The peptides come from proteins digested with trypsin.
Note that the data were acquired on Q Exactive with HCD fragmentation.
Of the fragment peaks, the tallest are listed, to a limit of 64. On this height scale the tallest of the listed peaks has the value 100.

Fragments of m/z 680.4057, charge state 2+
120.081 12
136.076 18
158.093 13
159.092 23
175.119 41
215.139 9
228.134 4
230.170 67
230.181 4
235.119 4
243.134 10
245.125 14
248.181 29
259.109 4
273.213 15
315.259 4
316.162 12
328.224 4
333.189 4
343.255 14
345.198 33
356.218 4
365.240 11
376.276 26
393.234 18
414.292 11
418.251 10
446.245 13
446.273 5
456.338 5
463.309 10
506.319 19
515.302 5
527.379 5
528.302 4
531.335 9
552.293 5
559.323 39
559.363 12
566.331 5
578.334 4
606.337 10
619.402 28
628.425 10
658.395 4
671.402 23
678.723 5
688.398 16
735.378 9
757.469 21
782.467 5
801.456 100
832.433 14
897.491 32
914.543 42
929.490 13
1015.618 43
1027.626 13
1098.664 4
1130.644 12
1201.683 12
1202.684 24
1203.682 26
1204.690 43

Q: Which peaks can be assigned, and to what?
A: 158.093 = y(1)-NH3, 175.119 = y(1), 215.139 = int. TL, 230.170 = whole tag, 243.134 = int. IE, 245.125 = y(2)-NH3, 316.162 = y(3)-NH3, 328.224 = int. TLI, 333.189 = y(3), 345.198 = b(1), 356.218 = int. LIE, 418.251 = a(2), 446.245 = b(2), 446.273 = y(4), 531.335 = a(3), 559.363 = y(5), 671.402 = precursor-H2O++, 688.398 = y(6), 801.456 = b(5), 914.543 = b(6), 1015.618 = y(9), 1027.626 = b(7), 1098.664 = b(8)

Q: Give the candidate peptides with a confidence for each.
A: (tmt)-DTLIEILASR 0.99

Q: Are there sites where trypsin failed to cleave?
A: No missed cleavages.

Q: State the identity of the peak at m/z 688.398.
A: m/z 688.398 is due to y(6), that is, the last 6 residues (EILASR), charge 1+.

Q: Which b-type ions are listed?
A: b1, b2, b5, b6, b7 and b8.

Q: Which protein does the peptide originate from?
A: Annexin A1 (ANXA1, P04083), residues 135 to 144.